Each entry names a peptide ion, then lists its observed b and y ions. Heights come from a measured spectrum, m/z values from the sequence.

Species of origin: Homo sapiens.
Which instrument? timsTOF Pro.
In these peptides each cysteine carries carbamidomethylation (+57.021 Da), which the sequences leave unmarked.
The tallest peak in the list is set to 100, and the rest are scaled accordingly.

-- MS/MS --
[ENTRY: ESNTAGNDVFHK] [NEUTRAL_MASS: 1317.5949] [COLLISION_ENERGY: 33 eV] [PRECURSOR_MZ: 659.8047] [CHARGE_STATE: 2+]
* 217.082,"79" (b2)
* 284.172,"50" (y2)
* 431.240,"79" (y3)
* 759.378,"100" (y6)
* 816.400,"33" (y7)
* 887.437,"64" (y8)

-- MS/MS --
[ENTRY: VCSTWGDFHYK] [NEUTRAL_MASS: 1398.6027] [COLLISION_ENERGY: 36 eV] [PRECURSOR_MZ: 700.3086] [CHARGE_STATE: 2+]
* 260.106,"86" (b2)
* 310.176,"63" (y2)
* 347.138,"100" (b3)
* 447.235,"22" (y3)
* 594.303,"59" (y4)
* 709.330,"82" (y5)
* 766.352,"86" (y6)
* 806.314,"75" (b7)
* 952.431,"21" (y7)
* 1053.479,"73" (y8)
* 1140.511,"30" (y9)

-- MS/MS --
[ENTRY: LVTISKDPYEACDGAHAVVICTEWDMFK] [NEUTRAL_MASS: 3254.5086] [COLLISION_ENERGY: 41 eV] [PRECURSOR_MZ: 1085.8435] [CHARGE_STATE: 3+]
* 540.249,"8" (y4)
* 642.419,"81" (b6)
* 726.328,"61" (y5)
* 757.445,"66" (b7)
* 854.498,"22" (b8)
* 879.412,"100" (b16++)
* 956.418,"46" (y7)
* 1013.999,"71" (b19++)
* 1019.945,"76" (y17++)
* 1070.541,"55" (b20++)
* 1116.449,"55" (y8)
* 1250.042,"88" (y21++)
* 1265.601,"76" (b23++)
* 1307.556,"46" (y22++)
* 1415.120,"52" (y24++)
* 1481.675,"73" (b26++)
* 1498.707,"47" (y12)

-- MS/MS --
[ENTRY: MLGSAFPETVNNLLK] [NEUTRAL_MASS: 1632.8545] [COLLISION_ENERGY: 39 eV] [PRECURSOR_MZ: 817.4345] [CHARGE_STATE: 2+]
* 245.132,"93" (b2)
* 460.222,"73" (b5)
* 487.324,"60" (y4)
* 700.435,"6" (y6)
* 704.344,"38" (b7)
* 801.483,"49" (y7)
* 833.386,"31" (b8)
* 1027.578,"100" (y9)
* 1174.647,"36" (y10)
* 1245.684,"31" (y11)
* 1389.737,"36" (y13)

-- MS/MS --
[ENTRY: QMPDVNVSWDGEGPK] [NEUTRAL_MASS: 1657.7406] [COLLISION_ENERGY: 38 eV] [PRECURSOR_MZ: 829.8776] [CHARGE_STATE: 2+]
* 260.106,"23" (b2)
* 301.187,"26" (y3)
* 472.186,"32" (b4)
* 487.251,"49" (y5)
* 571.254,"37" (b5)
* 602.278,"100" (y6)
* 784.366,"36" (b7)
* 788.357,"47" (y7)
* 875.389,"50" (y8)
* 974.458,"39" (y9)
* 1088.501,"21" (y10)
* 1302.596,"22" (y12)
* 1399.649,"29" (y13)
* 1530.689,"38" (y14)

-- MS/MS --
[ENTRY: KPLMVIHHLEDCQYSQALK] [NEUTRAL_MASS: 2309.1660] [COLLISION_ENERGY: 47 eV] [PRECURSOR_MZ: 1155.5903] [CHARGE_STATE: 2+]
* 260.197,"86" (y2)
* 569.348,"95" (b5)
* 682.432,"100" (b6)
* 819.491,"46" (b7)
* 997.477,"22" (y8)
* 1241.547,"76" (y10)
* 1354.631,"72" (y11)

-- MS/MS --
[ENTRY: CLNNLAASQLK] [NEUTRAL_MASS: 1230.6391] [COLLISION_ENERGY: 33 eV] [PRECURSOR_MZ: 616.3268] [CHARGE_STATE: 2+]
* 260.197,"24" (y2)
* 388.255,"54" (y3)
* 475.287,"72" (y4)
* 502.208,"100" (b4)
* 546.325,"84" (y5)
* 615.292,"57" (b5)
* 617.362,"50" (y6)
* 730.446,"100" (y7)
* 844.489,"87" (y8)
* 958.532,"41" (y9)
* 1071.616,"22" (y10)

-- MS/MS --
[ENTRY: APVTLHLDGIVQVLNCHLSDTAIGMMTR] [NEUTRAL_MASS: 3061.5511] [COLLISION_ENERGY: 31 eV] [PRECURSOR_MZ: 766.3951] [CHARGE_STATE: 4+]
* 268.166,"47" (b3)
* 407.207,"63" (y3)
* 452.748,"54" (b9++)
* 509.290,"100" (b10++)
* 538.248,"76" (y4)
* 558.824,"86" (b11++)
* 595.269,"34" (y5)
* 622.854,"82" (b12++)
* 666.824,"61" (y12++)
* 672.388,"64" (b13++)
* 708.353,"49" (y6)
* 732.440,"34" (b7)
* 803.860,"76" (y14++)
* 860.402,"64" (y15++)
* 904.489,"46" (b9)
* 909.937,"79" (y16++)
* 973.966,"81" (y17++)
* 1017.573,"69" (b10)
* 1023.500,"80" (y18++)
* 1116.641,"42" (b11)
* 1142.591,"70" (b21++)
* 1178.110,"74" (b22++)
* 1244.700,"87" (b12)

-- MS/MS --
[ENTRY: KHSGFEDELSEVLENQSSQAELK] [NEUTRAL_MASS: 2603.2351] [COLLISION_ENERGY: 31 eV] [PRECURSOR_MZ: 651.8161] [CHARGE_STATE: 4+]
* 260.197,"61" (y2)
* 588.335,"64" (y5)
* 630.281,"68" (b11++)
* 675.367,"31" (y6)
* 679.815,"64" (b12++)
* 686.326,"33" (b6)
* 736.357,"54" (b13++)
* 762.399,"45" (y7)
* 801.353,"25" (b7)
* 857.900,"100" (b15++)
* 890.458,"38" (y8)
* 930.395,"50" (b8)
* 1004.501,"22" (y9)
* 1133.543,"36" (y10)
* 1246.627,"18" (y11)
* 1358.622,"48" (b12)

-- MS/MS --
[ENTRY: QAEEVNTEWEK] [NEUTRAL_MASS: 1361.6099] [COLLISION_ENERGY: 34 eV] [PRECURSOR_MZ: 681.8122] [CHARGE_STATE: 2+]
* 462.235,"65" (y3)
* 557.257,"48" (b5)
* 591.277,"21" (y4)
* 692.325,"53" (y5)
* 806.368,"100" (y6)
* 905.436,"93" (y7)
* 1034.479,"49" (y8)
* 1163.521,"7" (y9)
* 1216.512,"70" (b10)